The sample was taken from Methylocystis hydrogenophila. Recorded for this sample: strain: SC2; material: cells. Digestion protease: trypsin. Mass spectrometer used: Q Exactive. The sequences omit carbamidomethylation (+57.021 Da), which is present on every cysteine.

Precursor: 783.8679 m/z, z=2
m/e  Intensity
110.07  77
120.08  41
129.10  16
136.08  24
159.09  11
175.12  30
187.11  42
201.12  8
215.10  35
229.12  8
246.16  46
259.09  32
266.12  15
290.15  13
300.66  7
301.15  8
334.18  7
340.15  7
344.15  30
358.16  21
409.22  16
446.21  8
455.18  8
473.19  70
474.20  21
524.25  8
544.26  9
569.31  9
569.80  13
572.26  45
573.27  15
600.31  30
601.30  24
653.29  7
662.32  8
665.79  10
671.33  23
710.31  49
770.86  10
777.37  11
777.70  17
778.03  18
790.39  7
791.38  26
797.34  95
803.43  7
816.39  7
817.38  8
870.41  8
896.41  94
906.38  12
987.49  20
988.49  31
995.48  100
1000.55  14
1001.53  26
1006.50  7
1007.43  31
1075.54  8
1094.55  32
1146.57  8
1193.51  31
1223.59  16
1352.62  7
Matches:
1. DVEEVVVSGEDAYR | 0.99
Monoisotopic mass: 1565.7209 Da
Mass error: +0.2 ppm
Cleavages seen: 11 of 13
Measured neutral mass: 1565.721 Da
Order taken from the database: D1-V2, A12-Y13
Peak identities: 136.08 [Y immonium], 175.12 [y1], 187.11 [a2], 201.12 [internal VE-CO], 215.10 [b2], 229.12 [internal VE], 259.09 [internal EE], 340.15 [internal VEE-H2O], 344.15 [b3], 358.16 [internal VEE], 409.22 [y3], 455.18 [b4-H2O], 473.19 [b4], 524.25 [y4], 544.26 [a5], 572.26 [b5], 653.29 [y5], 671.33 [b6], 710.31 [y6], 797.34 [y7], 896.41 [y8], 995.48 [y9], 1094.55 [y10], 1223.59 [y11], 1352.62 [y12]